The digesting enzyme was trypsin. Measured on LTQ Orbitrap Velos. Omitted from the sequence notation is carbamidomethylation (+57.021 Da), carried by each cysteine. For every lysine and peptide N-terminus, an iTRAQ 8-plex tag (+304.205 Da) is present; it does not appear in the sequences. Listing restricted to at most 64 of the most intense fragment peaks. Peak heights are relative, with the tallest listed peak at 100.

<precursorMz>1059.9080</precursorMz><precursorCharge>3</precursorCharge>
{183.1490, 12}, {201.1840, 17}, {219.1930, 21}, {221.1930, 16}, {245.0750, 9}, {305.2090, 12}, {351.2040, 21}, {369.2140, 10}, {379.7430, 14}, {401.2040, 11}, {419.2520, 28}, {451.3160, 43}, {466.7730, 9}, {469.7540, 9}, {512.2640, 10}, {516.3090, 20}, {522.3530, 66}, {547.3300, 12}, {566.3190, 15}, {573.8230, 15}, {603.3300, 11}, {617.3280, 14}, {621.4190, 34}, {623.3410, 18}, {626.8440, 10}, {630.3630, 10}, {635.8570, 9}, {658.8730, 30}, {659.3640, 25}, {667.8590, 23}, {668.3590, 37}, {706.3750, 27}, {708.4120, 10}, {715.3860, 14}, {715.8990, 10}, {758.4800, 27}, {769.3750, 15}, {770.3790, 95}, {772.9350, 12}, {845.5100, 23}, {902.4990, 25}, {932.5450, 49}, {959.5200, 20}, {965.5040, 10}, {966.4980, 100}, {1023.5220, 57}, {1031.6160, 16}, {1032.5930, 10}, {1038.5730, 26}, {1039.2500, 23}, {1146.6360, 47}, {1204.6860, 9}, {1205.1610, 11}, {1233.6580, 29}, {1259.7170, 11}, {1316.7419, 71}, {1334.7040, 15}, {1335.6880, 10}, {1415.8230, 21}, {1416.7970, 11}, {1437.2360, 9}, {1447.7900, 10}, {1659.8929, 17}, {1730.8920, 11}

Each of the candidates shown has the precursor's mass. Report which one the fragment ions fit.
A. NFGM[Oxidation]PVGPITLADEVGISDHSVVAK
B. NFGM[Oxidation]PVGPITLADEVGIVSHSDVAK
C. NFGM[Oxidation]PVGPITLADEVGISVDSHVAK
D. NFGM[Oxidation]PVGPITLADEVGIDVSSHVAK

Chosen: D (NFGM[Oxidation]PVGPITLADEVGIDVSSHVAK). Matched b and y fragment ions: 24 for A, 24 for B, 27 for C and 30 for D.

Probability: 99%
Fragment assignments: 451.3160 (y1), 522.3530 (y2), 621.4190 (y3), 758.4800 (y4), 379.7430 (y4²⁺), 845.5100 (y5), 932.5450 (y6), 466.7730 (y6²⁺), 1031.6160 (y7), 516.3090 (y7²⁺), 1146.6360 (y8), 573.8230 (y8²⁺), 1259.7170 (y9), 630.3630 (y9²⁺), 1316.7419 (y10), 658.8730 (y10²⁺), 1415.8230 (y11), 708.4120 (y11²⁺), 772.9350 (y12²⁺), 1659.8929 (y13), 1730.8920 (y14), 419.2520 (b1), 566.3190 (b2), 623.3410 (b3), 770.3790 (b4), 966.4980 (b6), 1023.5220 (b7), 1233.6580 (b9), 1334.7040 (b10), 1447.7900 (b11), 706.3750 (b4-CH4SO), 902.4990 (b6-CH4SO), 959.5200 (b7-CH4SO), 1038.5730 (p-CH4SO³⁺), 245.0750 (int(DE)), 351.2040 (int(PVGP)), 369.2140 (int(GPIT)), 401.2040 (int(TLAD)), 305.2090 (tag ion)